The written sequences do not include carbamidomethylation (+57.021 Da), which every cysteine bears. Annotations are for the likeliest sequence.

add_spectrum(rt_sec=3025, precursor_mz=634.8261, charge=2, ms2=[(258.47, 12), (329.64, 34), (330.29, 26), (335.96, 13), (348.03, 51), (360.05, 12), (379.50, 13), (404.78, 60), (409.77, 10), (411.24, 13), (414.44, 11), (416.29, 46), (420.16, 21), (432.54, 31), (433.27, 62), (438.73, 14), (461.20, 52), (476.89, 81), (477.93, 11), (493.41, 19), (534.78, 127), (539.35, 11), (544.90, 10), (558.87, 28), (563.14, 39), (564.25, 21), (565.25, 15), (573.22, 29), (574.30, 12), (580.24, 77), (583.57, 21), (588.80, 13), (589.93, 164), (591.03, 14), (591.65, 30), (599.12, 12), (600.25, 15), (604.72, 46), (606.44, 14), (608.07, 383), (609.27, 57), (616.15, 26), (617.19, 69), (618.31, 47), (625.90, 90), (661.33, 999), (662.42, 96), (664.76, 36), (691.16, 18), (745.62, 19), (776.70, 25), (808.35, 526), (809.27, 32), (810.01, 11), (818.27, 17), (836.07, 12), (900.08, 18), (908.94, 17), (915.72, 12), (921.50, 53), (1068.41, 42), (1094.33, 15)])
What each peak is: {"661.33": "y6", "808.35": "y7", "404.78": "y7^2", "921.50": "y8", "1068.41": "y9", "534.78": "y9^2", "348.03": "b3", "461.20": "b4", "608.07": "b5", "330.29": "b3-H2O", "433.27": "a4", "580.24": "a5", "625.90": "precursor-H2O^2", "609.27": "b5 iso1", "662.42": "y6 iso1", "809.27": "y7 iso1"}
Hits:
#1 LSFLFPACTGR - 99%
Modified residues: only the fixed ones
Chemical formula: C58H89N15O15S
Monoisotopic mass: 1267.6383 Da
Precursor error: -0.5 ppm
Precursor neutral mass: 1267.638 Da
Order not shown by the fragments: L1-S2, P6-R11

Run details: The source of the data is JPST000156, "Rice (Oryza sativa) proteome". Biological source: Oryza sativa. Sample conditions: material: undifferentiated cultured cells; extract: tryptic digest; fraction: SCX flow-through. The protease used was trypsin. Acquisition details: instrument LTQ Orbitrap, fragmentation CID. Fragment tolerance: 0.5 m/z.